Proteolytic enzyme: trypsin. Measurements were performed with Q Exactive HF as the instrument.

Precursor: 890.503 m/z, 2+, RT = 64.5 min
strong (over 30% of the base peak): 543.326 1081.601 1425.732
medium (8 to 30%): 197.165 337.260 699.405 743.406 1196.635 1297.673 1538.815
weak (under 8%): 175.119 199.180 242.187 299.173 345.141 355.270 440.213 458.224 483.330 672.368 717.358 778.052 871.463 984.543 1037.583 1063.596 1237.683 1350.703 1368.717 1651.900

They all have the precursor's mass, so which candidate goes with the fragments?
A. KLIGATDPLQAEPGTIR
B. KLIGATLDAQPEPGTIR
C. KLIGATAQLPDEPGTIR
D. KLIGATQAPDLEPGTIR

KLIGATDPLQAEPGTIR (A).

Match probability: 99%
Annotation:
175.12  y(1)
543.33  y(5)
672.37  y(6)
743.41  y(7)
871.46  y(8)
984.54  y(9)
1081.60  y(10)
1196.64  y(11)
1297.67  y(12)
1368.72  y(13)
1425.73  y(14)
1538.82  y(15)
1651.90  y(16)
242.19  b(2)
355.27  b(3)
483.33  b(5)
699.41  b(7)
1237.68  b(12)
1063.60  y(10)-H2O
1350.70  y(13)-H2O
337.26  b(3)-H2O
345.14  internal GATD